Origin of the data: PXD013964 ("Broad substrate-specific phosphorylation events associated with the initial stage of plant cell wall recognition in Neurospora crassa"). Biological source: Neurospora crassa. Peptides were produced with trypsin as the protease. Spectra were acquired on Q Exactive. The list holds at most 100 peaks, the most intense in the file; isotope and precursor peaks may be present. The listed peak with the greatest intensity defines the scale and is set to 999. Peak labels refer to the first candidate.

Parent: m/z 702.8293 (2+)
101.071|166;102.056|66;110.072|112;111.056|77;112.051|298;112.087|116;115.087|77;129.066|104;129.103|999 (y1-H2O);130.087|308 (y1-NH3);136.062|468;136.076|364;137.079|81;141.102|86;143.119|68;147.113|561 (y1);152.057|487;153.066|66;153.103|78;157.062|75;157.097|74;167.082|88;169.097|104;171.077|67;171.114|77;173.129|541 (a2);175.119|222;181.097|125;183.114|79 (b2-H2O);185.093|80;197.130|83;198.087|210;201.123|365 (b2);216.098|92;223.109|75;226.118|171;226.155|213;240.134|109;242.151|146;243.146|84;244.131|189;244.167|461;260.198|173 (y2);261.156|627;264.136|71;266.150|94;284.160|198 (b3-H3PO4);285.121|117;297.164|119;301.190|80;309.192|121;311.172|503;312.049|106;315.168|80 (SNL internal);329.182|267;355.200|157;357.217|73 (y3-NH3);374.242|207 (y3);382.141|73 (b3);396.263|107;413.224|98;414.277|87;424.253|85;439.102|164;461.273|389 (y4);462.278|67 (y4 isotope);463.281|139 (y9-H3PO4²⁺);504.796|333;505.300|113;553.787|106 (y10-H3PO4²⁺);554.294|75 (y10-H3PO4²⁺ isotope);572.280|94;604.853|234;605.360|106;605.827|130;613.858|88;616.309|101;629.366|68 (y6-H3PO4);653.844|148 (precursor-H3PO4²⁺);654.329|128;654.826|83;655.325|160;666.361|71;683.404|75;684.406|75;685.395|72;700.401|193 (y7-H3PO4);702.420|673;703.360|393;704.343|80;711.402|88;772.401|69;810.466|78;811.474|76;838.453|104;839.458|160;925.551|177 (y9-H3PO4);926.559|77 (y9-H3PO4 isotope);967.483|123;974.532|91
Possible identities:
1. TVT[+79.9663]PKAS[+79.9663]VSNLK (confidence 99%)
Precursor error: -1.6 ppm | Share of listed intensity explained: 30% | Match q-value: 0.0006 | From protein: DDHD domain-containing protein (NCU12114, V5IL12)